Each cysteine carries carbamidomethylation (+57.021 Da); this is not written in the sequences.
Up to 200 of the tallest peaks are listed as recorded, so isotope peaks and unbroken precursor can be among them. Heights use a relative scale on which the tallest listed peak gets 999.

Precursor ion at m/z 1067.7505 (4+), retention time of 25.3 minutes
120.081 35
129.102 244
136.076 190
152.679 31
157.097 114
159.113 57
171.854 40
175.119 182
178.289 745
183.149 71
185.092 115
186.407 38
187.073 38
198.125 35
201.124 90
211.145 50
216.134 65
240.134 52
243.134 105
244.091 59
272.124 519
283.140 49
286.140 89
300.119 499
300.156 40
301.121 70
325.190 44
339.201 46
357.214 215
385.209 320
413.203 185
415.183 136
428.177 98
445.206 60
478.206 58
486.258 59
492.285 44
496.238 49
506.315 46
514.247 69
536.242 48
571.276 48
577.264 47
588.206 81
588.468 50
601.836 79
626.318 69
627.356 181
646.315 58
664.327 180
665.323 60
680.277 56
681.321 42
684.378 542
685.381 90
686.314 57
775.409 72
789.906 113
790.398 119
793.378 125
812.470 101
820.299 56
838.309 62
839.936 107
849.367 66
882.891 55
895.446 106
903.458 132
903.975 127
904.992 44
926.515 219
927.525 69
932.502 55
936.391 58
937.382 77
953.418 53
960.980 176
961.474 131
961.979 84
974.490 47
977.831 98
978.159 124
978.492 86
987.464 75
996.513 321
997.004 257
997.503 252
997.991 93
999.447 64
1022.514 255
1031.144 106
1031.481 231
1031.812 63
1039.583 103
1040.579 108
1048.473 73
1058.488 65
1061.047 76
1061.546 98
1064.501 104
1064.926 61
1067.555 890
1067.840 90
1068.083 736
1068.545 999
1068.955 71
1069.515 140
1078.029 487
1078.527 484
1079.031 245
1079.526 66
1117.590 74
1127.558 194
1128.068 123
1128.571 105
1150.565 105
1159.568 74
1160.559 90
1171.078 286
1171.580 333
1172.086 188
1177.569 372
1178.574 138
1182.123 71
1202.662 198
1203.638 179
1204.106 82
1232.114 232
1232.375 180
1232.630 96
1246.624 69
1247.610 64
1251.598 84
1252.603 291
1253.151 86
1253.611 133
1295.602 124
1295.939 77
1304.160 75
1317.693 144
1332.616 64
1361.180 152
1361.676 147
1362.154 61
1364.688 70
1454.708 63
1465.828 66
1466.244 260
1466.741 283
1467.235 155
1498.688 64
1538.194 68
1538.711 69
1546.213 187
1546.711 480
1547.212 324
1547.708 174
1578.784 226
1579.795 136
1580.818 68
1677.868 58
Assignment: VGDLEGDYSKIPSENCYSVYADQVNFDYLNKGPQNLR (prob. 0.99)
Modified residues: only the fixed ones; Organism: Mus musculus
Identified fragments:
| m/z | ion |
|---|---|
| 175.119 | y1 |
| 627.356 | y5 |
| 684.378 | y6 |
| 812.470 | y7 |
| 926.515 | y8 |
| 1202.662 | y10 |
| 601.836 | y10++ |
| 1317.693 | y11 |
| 1578.784 | y13 |
| 789.906 | y13++ |
| 1677.868 | y14 |
| 903.458 | y15++ |
| 960.980 | y16++ |
| 1078.029 | y18++ |
| 1127.558 | y19++ |
| 1171.078 | y20++ |
| 1252.603 | y21++ |
| 1332.616 | y22++ |
| 1546.213 | y26++ |
| 1031.144 | y26+++ |
| 157.097 | b2 |
| 272.124 | b3 |
| 385.209 | b4 |
| 514.247 | b5 |
| 571.276 | b6 |
| 849.367 | b8 |
| 936.391 | b9 |
| 1177.569 | b11 |
| 882.891 | b16++ |
| 1069.515 | y18-NH3++ |
| 496.238 | b5-H2O |
| 1159.568 | b11-H2O |
| 1160.559 | b11-NH3 |
| 1048.473 | b19-H2O++ |
| 129.102 | a2 |
| 357.214 | a4 |
| 486.258 | a5 |
| 183.149 | int. IP-CO |
| 185.092 | int. PS |
| 187.073 | int. EG |
| 198.125 | int. SK-H2O |
| 211.145 | int. IP |
| 216.134 | int. SK |
| 243.134 | int. LE |
| 244.091 | int. EN |
| 283.140 | int. GPQ |
| 286.140 | int. GDL |
| 300.156 | int. LEG |
| 415.183 | int. GDLE |
| 428.177 | int. PSEN |
| 492.285 | int. YSKI |
| 588.206 | int. PSENC |
| 120.081 | imm(F) |
| 136.076 | imm(Y) |
| 685.381 | y6 13C |
| 927.525 | y8 13C |
| 961.474 | y16++ 13C |
| 961.979 | y16++ 13C2 |
| 1031.481 | y26+++ 13C |
| 1031.812 | y26+++ 13C2 |
| 1078.527 | y18++ 13C |
| 1079.031 | y18++ 13C2 |
| 1079.526 | y18++ 13C3 |
| 1128.068 | y19++ 13C |
| 1128.571 | y19++ 13C2 |
| 1171.580 | y20++ 13C |
| 1172.086 | y20++ 13C2 |
| 1178.574 | b11 13C |
| 1546.711 | y26++ 13C |
| 1547.212 | y26++ 13C2 |
| 1547.708 | y26++ 13C3 |
| 1579.795 | y13 13C |

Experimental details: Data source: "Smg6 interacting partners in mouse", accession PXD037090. Sampled organism(s): Mus musculus. Protein digestion was performed with trypsin. The peptide ions were fragmented by HCD; the mass spectrometer was LTQ Orbitrap Elite.